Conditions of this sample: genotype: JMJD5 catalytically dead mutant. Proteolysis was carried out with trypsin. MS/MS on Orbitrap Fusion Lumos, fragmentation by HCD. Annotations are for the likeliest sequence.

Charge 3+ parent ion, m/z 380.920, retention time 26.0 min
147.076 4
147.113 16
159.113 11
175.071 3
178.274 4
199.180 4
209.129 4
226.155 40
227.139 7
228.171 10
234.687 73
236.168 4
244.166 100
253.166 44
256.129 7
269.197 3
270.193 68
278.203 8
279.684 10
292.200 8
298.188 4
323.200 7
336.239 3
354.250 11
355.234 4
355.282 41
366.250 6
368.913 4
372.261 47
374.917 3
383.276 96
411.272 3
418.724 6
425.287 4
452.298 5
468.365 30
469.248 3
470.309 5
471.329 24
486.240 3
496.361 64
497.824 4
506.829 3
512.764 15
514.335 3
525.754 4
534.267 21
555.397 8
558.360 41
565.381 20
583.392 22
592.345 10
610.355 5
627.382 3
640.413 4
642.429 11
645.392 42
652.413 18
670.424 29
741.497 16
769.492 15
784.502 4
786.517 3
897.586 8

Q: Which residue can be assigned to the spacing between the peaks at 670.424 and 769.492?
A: gap=99.068; residue=valine (V); residue mass=99.068

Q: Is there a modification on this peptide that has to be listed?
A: No modification to report.

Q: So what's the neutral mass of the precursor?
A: 1139.738 Da, which is the difference m/z − 1.00728 multiplied by 3.

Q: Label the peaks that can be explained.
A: 244.166 is y2, 383.276 is b3, 270.193 is b2, 496.361 is b4, 372.261 is y3, 253.166 is b2-NH3, 645.392 is y6, 355.282 is a3, 558.360 is y5, 226.155 is y2-H2O, 468.365 is a4, 670.424 is b6, 471.329 is y4, 583.392 is b5, 565.381 is b5-H2O, 652.413 is b6-H2O, 147.113 is y1, 741.497 is a7, 769.492 is b7, 642.429 is a6, 354.250 is y3-H2O, 228.171 is int VK, 279.684 is y5^2, 292.200 is b5^2, 897.586 is b8, 555.397 is a5, 227.139 is y2-NH3, 323.200 is y6^2, 366.250 is b3-NH3, 470.309 is int RLLS, 355.234 is y3-NH3, 497.824 is b9^2, 236.168 is y4^2, 147.076 is int SS-CO, 175.071 is int SS, 627.382 is y6-H2O, 374.917 is precursor-H2O^3, 514.335 is y9^2

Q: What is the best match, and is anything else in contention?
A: LRLLSSVKPK
Assignment confidence: 0.99
Other contenders: none close

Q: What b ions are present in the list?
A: b2, b3, b4, b5, b6, b7, b8 and b9.